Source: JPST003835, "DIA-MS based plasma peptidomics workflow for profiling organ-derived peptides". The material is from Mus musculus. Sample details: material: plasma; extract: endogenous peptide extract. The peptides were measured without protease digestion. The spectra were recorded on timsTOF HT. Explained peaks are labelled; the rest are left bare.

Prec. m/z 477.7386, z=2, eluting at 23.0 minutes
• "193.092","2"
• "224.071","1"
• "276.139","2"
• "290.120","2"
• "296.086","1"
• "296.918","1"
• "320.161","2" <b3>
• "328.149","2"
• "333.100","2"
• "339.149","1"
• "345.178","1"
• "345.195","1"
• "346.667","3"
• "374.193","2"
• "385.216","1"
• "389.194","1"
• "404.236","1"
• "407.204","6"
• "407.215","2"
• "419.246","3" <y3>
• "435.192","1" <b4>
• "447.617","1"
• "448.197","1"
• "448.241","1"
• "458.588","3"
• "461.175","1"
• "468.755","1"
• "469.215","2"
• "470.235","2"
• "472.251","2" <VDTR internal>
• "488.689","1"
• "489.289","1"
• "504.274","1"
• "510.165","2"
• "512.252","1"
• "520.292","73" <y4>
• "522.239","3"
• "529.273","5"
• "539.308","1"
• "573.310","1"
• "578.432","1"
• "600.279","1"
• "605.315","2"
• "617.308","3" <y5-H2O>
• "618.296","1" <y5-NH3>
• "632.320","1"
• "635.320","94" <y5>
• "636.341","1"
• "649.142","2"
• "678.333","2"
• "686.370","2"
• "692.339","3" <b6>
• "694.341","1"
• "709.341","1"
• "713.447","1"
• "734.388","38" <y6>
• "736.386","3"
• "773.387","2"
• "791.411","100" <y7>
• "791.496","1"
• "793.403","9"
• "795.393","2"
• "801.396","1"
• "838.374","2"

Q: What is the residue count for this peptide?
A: It contains 8 residues.

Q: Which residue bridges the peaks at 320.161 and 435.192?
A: Difference 115.031, in line with aspartate (D) (residue mass 115.027).

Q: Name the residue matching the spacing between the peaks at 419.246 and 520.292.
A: The gap amounts to 101.046; the matching residue is threonine (T) at residue mass 101.048.

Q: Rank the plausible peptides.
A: YGVDTRML
Estimated confidence: 0.99
Competing matches: -

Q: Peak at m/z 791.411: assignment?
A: The peak at m/z 791.411 is y7: the last 7 residues (GVDTRML), charge 1+.

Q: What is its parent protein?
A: Carbamoyl-phosphate synthase [ammonia], mitochondrial (Cps1, Q8C196), residues 162 to 169.

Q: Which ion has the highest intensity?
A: The peak at m/z 791.411 belongs to y7, i.e. the last 7 residues (GVDTRML), charge 1+.